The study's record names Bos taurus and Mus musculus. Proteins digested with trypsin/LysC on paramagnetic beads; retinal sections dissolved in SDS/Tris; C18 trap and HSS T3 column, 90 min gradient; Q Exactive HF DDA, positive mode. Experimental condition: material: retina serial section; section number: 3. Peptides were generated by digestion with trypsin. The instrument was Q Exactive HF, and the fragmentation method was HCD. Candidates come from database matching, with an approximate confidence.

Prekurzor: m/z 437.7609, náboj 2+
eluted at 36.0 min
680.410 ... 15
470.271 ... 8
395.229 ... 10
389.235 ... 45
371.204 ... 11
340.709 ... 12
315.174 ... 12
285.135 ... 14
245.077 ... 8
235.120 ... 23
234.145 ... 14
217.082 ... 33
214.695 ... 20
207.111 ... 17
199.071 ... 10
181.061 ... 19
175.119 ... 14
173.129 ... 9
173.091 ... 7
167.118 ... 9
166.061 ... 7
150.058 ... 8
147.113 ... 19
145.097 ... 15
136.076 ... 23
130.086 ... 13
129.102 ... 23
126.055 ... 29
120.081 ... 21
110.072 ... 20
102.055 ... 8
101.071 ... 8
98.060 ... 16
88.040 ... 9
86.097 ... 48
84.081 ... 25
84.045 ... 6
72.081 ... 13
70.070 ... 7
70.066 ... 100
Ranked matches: {"PPPLVHSK": "99%"}
PTMs: none; Elemental formula: C41H67N11O10; Precursor mass error: +0.0 ppm; Share of listed intensity explained: 52%; Bond coverage: 6 of 7; Protein: Creatine kinase U-type, mitochondrial (Ckmt1, P30275); Taxon: Mus musculus; Precursor neutral mass: 873.507 Da; Termini: one end was not made by the enzyme
Peaks accounted for: y1 (147.113), y2 (234.145), y3 (371.204), y4 (470.271), y6 (680.410), y6++ (340.709), y7++ (389.235), y1-H2O (129.102), y1-NH3 (130.086), a2 (167.118), immonium P (70.066), immonium V (72.081), immonium K-NH3 (84.081), immonium L/I (86.097), immonium H (110.072)